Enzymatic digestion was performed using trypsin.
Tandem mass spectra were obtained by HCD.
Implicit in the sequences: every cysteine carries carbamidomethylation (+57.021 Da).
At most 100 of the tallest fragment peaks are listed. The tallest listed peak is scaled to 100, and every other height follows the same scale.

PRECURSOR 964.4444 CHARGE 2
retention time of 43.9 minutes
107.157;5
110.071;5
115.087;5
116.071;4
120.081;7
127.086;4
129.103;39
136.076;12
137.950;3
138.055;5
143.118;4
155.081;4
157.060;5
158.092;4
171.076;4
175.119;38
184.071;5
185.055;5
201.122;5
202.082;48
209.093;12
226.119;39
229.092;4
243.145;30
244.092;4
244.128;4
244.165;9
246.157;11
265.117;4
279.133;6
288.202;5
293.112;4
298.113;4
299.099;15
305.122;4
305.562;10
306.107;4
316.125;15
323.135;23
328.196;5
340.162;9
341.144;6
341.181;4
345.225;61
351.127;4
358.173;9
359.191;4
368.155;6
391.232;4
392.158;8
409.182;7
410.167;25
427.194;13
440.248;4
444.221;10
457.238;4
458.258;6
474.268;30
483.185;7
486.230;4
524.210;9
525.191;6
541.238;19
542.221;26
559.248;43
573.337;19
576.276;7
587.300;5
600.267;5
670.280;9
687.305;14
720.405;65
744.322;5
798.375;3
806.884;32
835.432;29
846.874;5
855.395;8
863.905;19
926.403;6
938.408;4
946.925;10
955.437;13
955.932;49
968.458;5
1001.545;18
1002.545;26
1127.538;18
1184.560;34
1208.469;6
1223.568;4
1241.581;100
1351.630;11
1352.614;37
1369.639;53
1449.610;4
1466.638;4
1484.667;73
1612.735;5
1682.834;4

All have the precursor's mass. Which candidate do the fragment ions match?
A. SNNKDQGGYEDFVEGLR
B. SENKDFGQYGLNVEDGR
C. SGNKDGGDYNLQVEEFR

A. The b and y ions that match come to 20 for A, 1 for B and 3 for C.

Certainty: 0.99
Interpreted peaks: 120.081 [Imm-F]; 136.076 [Imm-Y]; 158.092 [y1-NH3]; 175.119 [y1]; 184.071 [b2-H2O]; 185.055 [b2-NH3]; 202.082 [b2]; 229.092 [internal-NN]; 243.145 [internal-NK]; 244.092 [internal-DQ]; 244.128 [internal-KD]; 265.117 [internal-YE-CO]; 288.202 [y2]; 293.112 [internal-YE]; 298.113 [b3-H2O]; 299.099 [b3-NH3]; 316.125 [b3]; 328.196 [y3-NH3]; 345.225 [y3]; 358.173 [internal-NKD]; 427.194 [b4-NH3]; 444.221 [b4]; 457.238 [y4-NH3]; 474.268 [y4]; 486.230 [internal-NKDQ]; 541.238 [b5-H2O]; 542.221 [b5-NH3]; 559.248 [b5]; 573.337 [y5]; 670.280 [b6-NH3]; 687.305 [b6]; 720.405 [y6]; 744.322 [b7]; 798.375 [y14-NH3^2]; 806.884 [y14^2]; 835.432 [y7]; 855.395 [y15-NH3^2]; 863.905 [y15^2]; 955.437 [p-H2O^2]; 955.932 [p-NH3^2]; 1127.538 [y9]; 1184.560 [y10]; 1223.568 [y11-H2O]; 1241.581 [y11]; 1351.630 [y12-H2O]; 1352.614 [y12-NH3]; 1369.639 [y12]; 1484.667 [y13]